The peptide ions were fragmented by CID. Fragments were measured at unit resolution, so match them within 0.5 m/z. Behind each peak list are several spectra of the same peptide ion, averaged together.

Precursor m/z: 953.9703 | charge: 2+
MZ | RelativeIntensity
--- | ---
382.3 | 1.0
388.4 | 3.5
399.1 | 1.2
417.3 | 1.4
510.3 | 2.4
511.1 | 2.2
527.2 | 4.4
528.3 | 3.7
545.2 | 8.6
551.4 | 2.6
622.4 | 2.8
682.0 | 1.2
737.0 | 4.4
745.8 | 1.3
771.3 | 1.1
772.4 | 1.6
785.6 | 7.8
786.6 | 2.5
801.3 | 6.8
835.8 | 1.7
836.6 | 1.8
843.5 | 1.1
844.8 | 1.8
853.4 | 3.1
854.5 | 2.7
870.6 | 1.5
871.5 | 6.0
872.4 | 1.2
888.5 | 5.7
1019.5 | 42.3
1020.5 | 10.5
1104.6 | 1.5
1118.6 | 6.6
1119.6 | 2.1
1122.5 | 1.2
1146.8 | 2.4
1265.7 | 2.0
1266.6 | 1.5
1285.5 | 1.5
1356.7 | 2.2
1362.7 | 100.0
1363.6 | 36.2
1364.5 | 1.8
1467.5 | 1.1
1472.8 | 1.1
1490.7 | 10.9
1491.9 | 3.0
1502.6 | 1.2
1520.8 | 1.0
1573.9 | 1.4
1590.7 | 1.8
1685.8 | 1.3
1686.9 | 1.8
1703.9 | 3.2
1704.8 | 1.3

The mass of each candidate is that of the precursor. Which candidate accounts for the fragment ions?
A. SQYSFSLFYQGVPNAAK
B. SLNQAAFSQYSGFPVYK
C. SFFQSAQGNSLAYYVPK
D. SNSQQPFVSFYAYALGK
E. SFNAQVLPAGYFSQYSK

D, peptide SNSQQPFVSFYAYALGK.

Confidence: confident
Peak identities: y4 388.4, y5 551.4, y6 622.4, y7 785.6, y9 1019.5, y9^2+ 510.3, y10 1118.6, y12 1362.7, y13 1490.7, y15^2+ 853.4, b5 545.2, b8 888.5, b12 1356.7, b15 1703.9, y13-H2O^2+ 737.0, b5-H2O 527.2, b8-NH3 871.5, y7 iso1 786.6, b8-NH3 iso1 872.4, y9 iso1 1020.5, y10 iso1 1119.6, y12 iso1 1363.6, b15 iso1 1704.8